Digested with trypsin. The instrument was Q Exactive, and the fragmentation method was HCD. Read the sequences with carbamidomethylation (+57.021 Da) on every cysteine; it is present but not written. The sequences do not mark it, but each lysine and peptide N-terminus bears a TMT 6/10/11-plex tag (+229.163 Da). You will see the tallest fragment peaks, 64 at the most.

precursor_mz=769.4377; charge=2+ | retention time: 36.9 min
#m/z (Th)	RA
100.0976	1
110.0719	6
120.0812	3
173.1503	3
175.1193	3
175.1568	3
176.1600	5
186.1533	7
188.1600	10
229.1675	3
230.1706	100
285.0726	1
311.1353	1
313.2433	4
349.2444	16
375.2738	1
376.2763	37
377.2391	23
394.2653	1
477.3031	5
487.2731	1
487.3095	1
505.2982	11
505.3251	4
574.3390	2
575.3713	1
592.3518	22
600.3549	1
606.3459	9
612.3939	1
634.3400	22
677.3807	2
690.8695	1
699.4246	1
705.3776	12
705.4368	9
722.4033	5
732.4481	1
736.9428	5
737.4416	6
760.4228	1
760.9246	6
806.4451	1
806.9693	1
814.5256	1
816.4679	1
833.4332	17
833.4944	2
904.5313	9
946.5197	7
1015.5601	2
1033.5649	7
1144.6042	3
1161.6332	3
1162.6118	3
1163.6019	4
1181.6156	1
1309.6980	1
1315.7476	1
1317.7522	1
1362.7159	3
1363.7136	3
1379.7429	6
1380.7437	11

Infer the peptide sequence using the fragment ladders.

Since the precursor at m/z 769.4377 has charge 2+, its neutral mass is 1536.861 Da.

Starting from water plus a proton (19.018), the y series reads from the C-terminus:
y1 376.2763: +357.2585 = K(+229.16)
y3 592.3518: +216.0755 = tentatively D + T, or E + S, order unknown
y4 705.4368: +113.0850 = L/I
y5 833.4944: +128.0576 = Q
y6 904.5313: +71.0369 = A
y8 1161.6332: +257.1019 = tentatively A + W, or C(+57.02) + P, or E + Q, order unknown
What is left from the last y ion to MH+: 376.23 = F with the terminal +229.16

b series from the N-terminal end, starting value H+ (1.007):
b1 377.2391: +376.2318 = F with the terminal +229.16
b2 505.2982: +128.0591 = Q
b3 634.3400: +129.0418 = E
b4 705.3776: +71.0376 = A
b5 833.4332: +128.0556 = Q
b6 946.5197: +113.0865 = L/I
Last b -> MH+ - H2O (whole peptide): 573.34 = residues left unassigned

Sequence with mass gaps: FQEAQL[gap 216.0755]K. Any L could be I.

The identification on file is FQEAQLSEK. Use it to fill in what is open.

Gap 216.0755 -> SE (216.075)
Total: 1536.855 Da calculated, 1536.861 Da from the precursor.

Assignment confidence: almost certain
Ions assigned:
376.2763 → y1
592.3518 → y3
705.4368 → y4
833.4944 → y5
904.5313 → y6
1161.6332 → y8
377.2391 → b1
505.2982 → b2
634.3400 → b3
705.3776 → b4
833.4332 → b5
946.5197 → b6
487.3095 → y2-H2O
574.3390 → y3-H2O
816.4679 → y5-NH3
349.2444 → a1
477.3031 → a2
606.3459 → a3
677.3807 → a4
760.9246 → prec-NH3++
120.0812 → immonium F
230.1706 → cleaved tag